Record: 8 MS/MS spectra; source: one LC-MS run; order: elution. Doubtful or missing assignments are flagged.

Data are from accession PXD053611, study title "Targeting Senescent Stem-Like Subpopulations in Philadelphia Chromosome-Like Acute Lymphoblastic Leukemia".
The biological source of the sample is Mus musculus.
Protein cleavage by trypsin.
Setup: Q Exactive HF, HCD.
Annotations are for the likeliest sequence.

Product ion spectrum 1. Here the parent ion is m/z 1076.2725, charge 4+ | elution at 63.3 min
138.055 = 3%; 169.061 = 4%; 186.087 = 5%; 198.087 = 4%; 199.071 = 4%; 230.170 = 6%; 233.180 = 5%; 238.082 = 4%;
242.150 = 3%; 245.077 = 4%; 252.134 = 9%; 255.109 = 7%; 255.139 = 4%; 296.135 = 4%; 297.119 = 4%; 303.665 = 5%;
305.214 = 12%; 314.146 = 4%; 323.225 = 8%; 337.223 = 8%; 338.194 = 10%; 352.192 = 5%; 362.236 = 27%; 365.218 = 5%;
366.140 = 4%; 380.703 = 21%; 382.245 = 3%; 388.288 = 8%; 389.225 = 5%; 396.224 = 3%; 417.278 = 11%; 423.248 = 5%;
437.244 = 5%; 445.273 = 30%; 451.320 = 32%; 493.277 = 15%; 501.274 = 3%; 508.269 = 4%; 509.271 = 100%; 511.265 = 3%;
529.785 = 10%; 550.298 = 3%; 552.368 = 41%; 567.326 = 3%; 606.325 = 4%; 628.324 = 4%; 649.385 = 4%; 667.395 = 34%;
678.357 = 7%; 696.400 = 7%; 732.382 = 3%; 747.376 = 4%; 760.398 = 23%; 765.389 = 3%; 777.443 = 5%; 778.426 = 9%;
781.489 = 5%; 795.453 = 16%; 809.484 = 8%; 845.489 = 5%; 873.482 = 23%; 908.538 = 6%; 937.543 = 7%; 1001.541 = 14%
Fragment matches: y1 (451.32), y2 (552.37), y3 (667.40), y4 (795.45), y5 (908.54), b1 (362.24), b2 (509.27), b3 (606.33), b5 (760.40), b6 (873.48), b7 (1001.54), y3-H2O (649.39), y4-H2O (777.44), y4-NH3 (778.43), y4-H2O(2+) (389.23), b2-CH4SO (445.27), b5-CH4SO (696.40), b6-CH4SO (809.48), b7-CH4SO (937.54), a6 (845.49), QG internal (186.09), LQ internal (242.15), DE internal (245.08), PPG internal (252.13), QGQ internal (314.15), PPGL internal (365.22), PGLQ internal (396.22), PPGLQ internal (493.28), PPGLQG internal (550.30), cleaved tag (305.21)
Suggested sequence: (+304.21)-GM(+15.99)PPGLQGQS(+79.97)VSSGSSEIK(+304.21)SDDEGDENLQDTK(+304.21) picked at isotope +1, 40%; else (+304.21)-GM(+15.99)PPGLQGQSVSSGSSEIK(+304.21)S(+79.97)DDEGDENLQDTK(+304.21) picked at isotope +1, 10%; else (+304.21)-GM(+15.99)PPGLQGQSVSSGS(+79.97)SEIK(+304.21)SDDEGDENLQDTK(+304.21) picked at isotope +1, 10%; else (+304.21)-GM(+15.99)PPGLQGQSVSSGSS(+79.97)EIK(+304.21)SDDEGDENLQDTK(+304.21) picked at isotope +1, 10%
These differ only in where the modification sits.

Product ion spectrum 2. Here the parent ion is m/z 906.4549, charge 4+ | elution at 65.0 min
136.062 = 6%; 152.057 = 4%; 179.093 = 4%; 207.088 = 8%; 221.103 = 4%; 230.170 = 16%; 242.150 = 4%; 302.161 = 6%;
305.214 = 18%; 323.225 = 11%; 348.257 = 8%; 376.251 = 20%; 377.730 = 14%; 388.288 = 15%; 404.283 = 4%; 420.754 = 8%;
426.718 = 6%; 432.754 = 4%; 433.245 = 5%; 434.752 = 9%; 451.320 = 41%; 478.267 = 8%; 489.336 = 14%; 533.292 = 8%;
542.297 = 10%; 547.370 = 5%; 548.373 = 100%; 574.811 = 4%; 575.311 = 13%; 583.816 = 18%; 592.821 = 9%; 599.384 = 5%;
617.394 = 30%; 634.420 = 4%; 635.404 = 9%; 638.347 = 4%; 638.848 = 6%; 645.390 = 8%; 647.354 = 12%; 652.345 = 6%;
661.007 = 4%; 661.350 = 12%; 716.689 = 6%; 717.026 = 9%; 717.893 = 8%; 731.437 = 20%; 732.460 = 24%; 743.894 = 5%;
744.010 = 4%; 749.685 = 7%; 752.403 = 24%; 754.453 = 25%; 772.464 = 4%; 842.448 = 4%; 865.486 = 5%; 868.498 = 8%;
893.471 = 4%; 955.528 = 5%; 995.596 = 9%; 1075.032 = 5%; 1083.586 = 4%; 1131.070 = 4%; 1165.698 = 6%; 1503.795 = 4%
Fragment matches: y1 (451.32), y2 (548.37), y4(2+) (426.72), b1 (376.25), b2 (489.34), b3 (617.39), b4 (731.44), b5 (868.50), b5(2+) (434.75), b6 (955.53), b6(2+) (478.27), b7 (1083.59), b7(2+) (542.30), b8(2+) (592.82), b9(2+) (661.35), b10(2+) (717.89), y4-H3PO4 (754.45), y4-H3PO4(2+) (377.73), y6-H3PO4 (995.60), y8-H3PO4 (1165.70), b3-H2O (599.38), b7-H2O(2+) (533.29), b8-H2O(2+) (583.82), b9-H2O(2+) (652.35), b11-H3PO4 (1503.80), b11-H3PO4(2+) (752.40), b18-H3PO4(2+) (1131.07), a1 (348.26), IQ internal (242.15), cleaved tag (305.21)
Suggested sequence: (+304.21)-AIQNHSQTHLS(+79.97)PTTC(+57.02)QGIAVLQHS(+79.97)PK(+304.21) picked at isotope +1, 95%
Mods: a TMTpro tag on the N-terminus, phosphorylation on S11, carbamidomethylation on C15, phosphorylation on S24 and a TMTpro tag on K26
Theoretical neutral mass: 3620.7821 Da
Residues the ladder does not order: S11-Q22, H23-S24

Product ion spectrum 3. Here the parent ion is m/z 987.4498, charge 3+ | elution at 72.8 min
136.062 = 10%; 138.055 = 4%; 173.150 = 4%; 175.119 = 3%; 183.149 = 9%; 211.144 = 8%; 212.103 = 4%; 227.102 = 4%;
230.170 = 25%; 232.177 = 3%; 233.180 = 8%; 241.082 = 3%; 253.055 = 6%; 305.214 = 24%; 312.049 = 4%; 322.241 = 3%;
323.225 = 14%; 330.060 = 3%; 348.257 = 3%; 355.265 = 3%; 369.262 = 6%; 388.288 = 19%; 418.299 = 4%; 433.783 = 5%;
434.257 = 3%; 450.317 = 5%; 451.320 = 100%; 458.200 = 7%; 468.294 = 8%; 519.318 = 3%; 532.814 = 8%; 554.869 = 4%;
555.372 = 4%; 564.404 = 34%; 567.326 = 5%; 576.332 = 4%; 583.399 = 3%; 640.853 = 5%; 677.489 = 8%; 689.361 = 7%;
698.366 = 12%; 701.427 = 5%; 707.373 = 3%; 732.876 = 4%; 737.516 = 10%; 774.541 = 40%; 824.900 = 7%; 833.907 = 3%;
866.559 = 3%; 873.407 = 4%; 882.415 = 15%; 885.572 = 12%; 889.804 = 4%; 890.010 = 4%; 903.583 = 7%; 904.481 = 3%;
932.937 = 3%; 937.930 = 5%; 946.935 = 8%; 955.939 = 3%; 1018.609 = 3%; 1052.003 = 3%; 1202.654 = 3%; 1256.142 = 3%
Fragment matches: y1 (451.32), y2 (564.40), y3 (677.49), y4 (774.54), y5 (903.58), y6 (1018.61), y7(2+) (567.33), b1 (737.52), b1(2+) (369.26), b2 (866.56), b2(2+) (433.78), y5-H2O (885.57), y8-H3PO4 (1202.65), b3-H3PO4(2+) (468.29), b4-H3PO4(2+) (532.81), b5-H3PO4(2+) (576.33), b6-H3PO4(2+) (640.85), b7-H3PO4(2+) (698.37), PL-CO internal (183.15), PL internal (211.14), EP internal (227.10), cleaved tag (305.21)
Suggested sequence: (+304.21)-K(+304.21)ES(+79.97)ESEDS(+79.97)S(+79.97)DDEPLIK(+304.21), 98%
Mods: a TMTpro tag on the N-terminus, a TMTpro tag on K1, phosphorylation on S3, phosphorylation on S8, phosphorylation on S9 and a TMTpro tag on K16
Theoretical neutral mass: 2959.3211 Da
Residues the ladder does not order: S3-S9

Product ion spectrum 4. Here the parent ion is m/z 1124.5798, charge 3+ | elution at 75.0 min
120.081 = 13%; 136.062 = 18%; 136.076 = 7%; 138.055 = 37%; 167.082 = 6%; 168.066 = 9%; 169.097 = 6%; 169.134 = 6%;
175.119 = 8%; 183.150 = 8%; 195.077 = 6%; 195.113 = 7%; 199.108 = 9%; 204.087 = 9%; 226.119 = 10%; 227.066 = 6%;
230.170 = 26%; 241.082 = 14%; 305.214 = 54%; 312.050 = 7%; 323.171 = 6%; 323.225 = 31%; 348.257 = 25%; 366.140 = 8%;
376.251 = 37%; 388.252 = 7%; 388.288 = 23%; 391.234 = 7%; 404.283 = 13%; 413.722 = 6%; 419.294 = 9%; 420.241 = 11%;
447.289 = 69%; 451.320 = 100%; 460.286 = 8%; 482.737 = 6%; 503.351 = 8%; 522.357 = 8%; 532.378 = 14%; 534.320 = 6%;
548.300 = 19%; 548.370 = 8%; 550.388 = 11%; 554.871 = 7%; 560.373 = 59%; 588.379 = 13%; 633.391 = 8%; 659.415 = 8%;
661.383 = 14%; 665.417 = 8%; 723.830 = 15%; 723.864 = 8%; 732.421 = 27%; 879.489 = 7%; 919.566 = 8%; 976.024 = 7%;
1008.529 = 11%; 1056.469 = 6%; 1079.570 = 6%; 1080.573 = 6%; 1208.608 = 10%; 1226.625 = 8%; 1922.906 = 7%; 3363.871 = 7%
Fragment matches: y1 (451.32), y6 (919.57), y6(2+) (460.29), b1 (420.24), b2 (548.30), b3 (661.38), b4 (732.42), b5 (879.49), b6 (1008.53), b7 (1079.57), b8 (1208.61), a3 (633.39), PAG internal (226.12), PPQ internal (323.17), Imm-F (120.08), cleaved tag (305.21), b7 13C (1080.57)
Suggested sequence: (+304.21)-DQLAFEAEPPPQGLSSSPQS(+79.97)PAGSRK(+304.21) picked at isotope +2, 40%; else (+304.21)-DQLAFEAEPPPQGLSSS(+79.97)PQSPAGSRK(+304.21) picked at isotope +2, 25%; else (+304.21)-DQLAFEAEPPPQGLS(+79.97)SSPQSPAGSRK(+304.21) picked at isotope +2, 10%; else (+304.21)-DQLAFEAEPPPQGLSS(+79.97)SPQSPAGSRK(+304.21) picked at isotope +2, 10%
These differ only in where the modification sits.

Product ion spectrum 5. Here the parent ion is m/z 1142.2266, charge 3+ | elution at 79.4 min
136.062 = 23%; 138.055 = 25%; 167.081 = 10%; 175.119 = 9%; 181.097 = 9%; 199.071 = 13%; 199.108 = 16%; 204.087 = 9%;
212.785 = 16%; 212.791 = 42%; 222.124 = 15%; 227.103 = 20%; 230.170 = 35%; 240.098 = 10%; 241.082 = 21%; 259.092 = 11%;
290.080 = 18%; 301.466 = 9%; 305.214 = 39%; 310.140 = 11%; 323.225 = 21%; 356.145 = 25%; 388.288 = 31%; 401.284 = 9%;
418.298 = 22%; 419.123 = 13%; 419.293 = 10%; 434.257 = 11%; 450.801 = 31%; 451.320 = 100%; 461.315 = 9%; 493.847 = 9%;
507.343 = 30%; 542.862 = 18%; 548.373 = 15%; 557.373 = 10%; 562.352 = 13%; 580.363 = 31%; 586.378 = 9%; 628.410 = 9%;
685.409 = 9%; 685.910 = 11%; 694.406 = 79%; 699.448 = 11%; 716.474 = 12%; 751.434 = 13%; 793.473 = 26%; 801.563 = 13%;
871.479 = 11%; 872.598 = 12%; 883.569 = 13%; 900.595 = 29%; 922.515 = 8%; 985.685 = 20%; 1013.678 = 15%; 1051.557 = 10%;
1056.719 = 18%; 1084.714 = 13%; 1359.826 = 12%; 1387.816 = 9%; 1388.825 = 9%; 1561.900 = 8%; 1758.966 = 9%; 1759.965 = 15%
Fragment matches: y1 (451.32), y2 (580.36), y3 (694.41), y4 (793.47), y5 (922.52), y6 (1051.56), b1 (461.32), b3(2+) (323.23), b4 (716.47), b6 (900.60), b6(2+) (450.80), b7 (1013.68), b7(2+) (507.34), b8 (1084.71), b8(2+) (542.86), b9(2+) (586.38), b11 (1387.82), b12(2+) (751.43), y2-H2O (562.35), b2-NH3 (557.37), b3-NH3 (628.41), b4-NH3 (699.45), b6-NH3 (883.57), b11-H2O(2+) (685.41), b15-H3PO4 (1758.97), a6 (872.60), a7 (985.69), a8 (1056.72), a11 (1359.83), PE-CO internal (199.11), PE internal (227.10), EE-H2O internal (241.08), EE internal (259.09), EC(+57.02) internal (290.08), PEE internal (356.15), EEC(+57.02) internal (419.12), cleaved tag (305.21), b11-H2O(2+) 13C (685.91), b11 13C (1388.83), b15-H3PO4 13C (1759.97)
Suggested sequence: (+304.21)-RLAALALASSENSST(+79.97)PEEC(+57.02)EEVNEK(+304.21) picked at isotope +2, 60%; else (+304.21)-RLAALALASSENSS(+79.97)TPEEC(+57.02)EEVNEK(+304.21) picked at isotope +2, 20%; else (+304.21)-RLAALALASSENS(+79.97)STPEEC(+57.02)EEVNEK(+304.21) picked at isotope +2, 15%
These differ only in where the modification sits.

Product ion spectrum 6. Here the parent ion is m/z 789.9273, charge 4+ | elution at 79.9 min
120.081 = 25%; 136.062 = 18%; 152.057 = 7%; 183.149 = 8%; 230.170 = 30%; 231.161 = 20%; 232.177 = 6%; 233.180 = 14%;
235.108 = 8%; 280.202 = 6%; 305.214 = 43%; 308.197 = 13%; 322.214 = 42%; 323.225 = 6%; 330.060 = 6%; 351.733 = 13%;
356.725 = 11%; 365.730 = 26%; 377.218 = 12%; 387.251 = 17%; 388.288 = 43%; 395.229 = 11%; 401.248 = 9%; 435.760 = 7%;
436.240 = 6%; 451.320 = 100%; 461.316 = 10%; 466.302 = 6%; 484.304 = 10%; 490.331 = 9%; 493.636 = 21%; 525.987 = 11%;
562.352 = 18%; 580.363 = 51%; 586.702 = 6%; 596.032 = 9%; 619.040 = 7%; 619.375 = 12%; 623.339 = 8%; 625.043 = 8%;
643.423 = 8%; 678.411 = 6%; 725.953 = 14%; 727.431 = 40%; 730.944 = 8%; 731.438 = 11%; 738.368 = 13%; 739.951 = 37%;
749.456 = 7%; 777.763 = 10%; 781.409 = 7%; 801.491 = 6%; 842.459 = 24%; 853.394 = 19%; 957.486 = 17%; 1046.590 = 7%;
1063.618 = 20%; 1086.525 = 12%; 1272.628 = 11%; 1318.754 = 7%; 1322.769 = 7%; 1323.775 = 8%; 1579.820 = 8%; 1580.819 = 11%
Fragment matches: y1 (451.32), y2 (580.36), y3 (727.43), y4 (842.46), y5 (957.49), y6 (1086.53), y8 (1272.63), y11 (1579.82), b1 (461.32), b1(2+) (231.16), y2-H2O (562.35), y11-H2O(2+) (781.41), b3-H3PO4 (643.42), b3-H3PO4(2+) (322.21), b4-H3PO4(2+) (365.73), b5-H3PO4 (801.49), b5-H3PO4(2+) (401.25), b8-H3PO4 (1046.59), b9-H3PO4(2+) (739.95), PPL internal (308.20), PPLS internal (395.23), GK(+304.21) internal (490.33), PPLSVE internal (623.34), STGK(+304.21) internal (678.41), Imm-F (120.08), cleaved tag (305.21), y11 13C (1580.82)
Suggested sequence: (+304.21)-RLS(+79.97)SASTGK(+304.21)PPLSVEDDFEK(+304.21) picked at isotope +1, 95%
Mods: a TMTpro tag on the N-terminus, phosphorylation on S3, a TMTpro tag on K9 and a TMTpro tag on K20
Theoretical neutral mass: 3154.6733 Da
Residues the ladder does not order: L2-K9, P10-L12, S13-V14

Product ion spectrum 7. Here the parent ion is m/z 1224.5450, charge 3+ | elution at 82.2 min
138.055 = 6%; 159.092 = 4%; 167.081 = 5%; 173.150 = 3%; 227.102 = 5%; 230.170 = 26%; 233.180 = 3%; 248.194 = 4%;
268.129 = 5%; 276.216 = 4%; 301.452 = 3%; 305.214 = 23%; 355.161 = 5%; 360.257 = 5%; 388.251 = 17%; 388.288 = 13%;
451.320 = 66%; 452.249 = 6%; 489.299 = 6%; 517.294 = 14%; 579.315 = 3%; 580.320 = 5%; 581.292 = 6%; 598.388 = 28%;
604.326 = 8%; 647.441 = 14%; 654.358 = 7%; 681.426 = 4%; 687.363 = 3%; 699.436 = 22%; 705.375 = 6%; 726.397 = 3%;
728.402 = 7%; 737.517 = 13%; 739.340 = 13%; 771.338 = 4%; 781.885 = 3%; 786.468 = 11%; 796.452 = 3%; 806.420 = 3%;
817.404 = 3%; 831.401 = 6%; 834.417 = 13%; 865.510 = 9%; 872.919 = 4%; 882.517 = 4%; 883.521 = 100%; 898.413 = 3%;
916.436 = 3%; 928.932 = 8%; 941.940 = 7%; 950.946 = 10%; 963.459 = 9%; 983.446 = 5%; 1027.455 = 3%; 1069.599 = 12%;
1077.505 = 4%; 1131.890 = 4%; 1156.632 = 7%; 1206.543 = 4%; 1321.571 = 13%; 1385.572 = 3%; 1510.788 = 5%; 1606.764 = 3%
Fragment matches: y1 (451.32), y2 (598.39), y3 (699.44), y4 (786.47), y5 (883.52), y6 (1069.60), y7 (1156.63), y10 (1510.79), b1 (452.25), b2 (581.29), b5 (898.41), b6 (1027.46), b9 (1385.57), b10(2+) (771.34), y3-H2O (681.43), y5-H2O (865.51), b2-CH4SO (517.29), b3-CH4SO (604.33), b4-CH4SO (705.38), b5-CH4SO (834.42), b6-CH4SO (963.46), b7-CH4SO (1077.51), b8-CH4SO (1206.54), b9-CH4SO (1321.57), PE internal (227.10), PEQ internal (355.16), Imm-W (159.09), cleaved tag (305.21)
Suggested sequence: (+304.21)-M(+15.99)ESTEENEDRLATS(+79.97)S(+79.97)PEQSWPSTFK(+304.21) picked at isotope +1, 55%; else (+304.21)-M(+15.99)ESTEENEDRLAT(+79.97)SS(+79.97)PEQSWPSTFK(+304.21) picked at isotope +1, 35%; else (+304.21)-M(+15.99)ESTEENEDRLAT(+79.97)S(+79.97)SPEQSWPSTFK(+304.21) picked at isotope +1, 5%
These differ only in where the modification sits.

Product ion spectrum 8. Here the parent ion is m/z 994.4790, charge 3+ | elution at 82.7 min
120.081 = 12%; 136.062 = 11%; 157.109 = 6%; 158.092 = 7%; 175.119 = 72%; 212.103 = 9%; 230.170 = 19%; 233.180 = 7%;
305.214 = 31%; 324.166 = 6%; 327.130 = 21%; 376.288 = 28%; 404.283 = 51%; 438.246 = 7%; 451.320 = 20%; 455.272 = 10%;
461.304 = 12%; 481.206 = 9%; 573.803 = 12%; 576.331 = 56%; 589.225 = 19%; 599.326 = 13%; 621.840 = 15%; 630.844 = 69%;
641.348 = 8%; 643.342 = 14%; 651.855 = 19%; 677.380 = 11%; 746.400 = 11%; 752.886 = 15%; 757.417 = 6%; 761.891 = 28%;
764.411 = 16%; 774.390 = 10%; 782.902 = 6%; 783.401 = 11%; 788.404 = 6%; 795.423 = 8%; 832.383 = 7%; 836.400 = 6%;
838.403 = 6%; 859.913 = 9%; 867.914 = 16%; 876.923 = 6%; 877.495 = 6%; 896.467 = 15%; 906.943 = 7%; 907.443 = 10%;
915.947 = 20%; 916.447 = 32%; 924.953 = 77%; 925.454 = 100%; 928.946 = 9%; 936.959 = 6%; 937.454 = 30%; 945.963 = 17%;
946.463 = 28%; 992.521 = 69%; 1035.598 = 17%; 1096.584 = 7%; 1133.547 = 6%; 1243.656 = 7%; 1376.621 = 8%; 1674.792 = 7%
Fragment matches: y1 (175.12), b1 (404.28), b2 (461.30), b3 (576.33), b4 (677.38), b5 (764.41), b6 (877.50), b7 (992.52), y1-H2O (157.11), y1-NH3 (158.09), y6-H3PO4 (641.35), y12-H3PO4(2+) (651.86), y14-H3PO4(2+) (782.90), y17-H3PO4(2+) (945.96), b5-H2O (746.40), a1 (376.29), DPN internal (327.13), PNDFD internal (589.23), Imm-F (120.08), cleaved tag (305.21), y14-H3PO4(2+) 13C (783.40), y17-H3PO4(2+) 13C (946.46)
Suggested sequence: (+304.21)-VGDTSLDPNDFDFTVTGRGSPS(+79.97)RR picked at isotope +1, 50%; else (+304.21)-VGDTSLDPNDFDFTVTGRGS(+79.97)PSRR picked at isotope +1, 30%; else (+304.21)-VGDTSLDPNDFDFT(+79.97)VTGRGSPSRR picked at isotope +1, 5%; else (+304.21)-VGDTSLDPNDFDFTVT(+79.97)GRGSPSRR picked at isotope +1, 5%
These differ only in where the modification sits.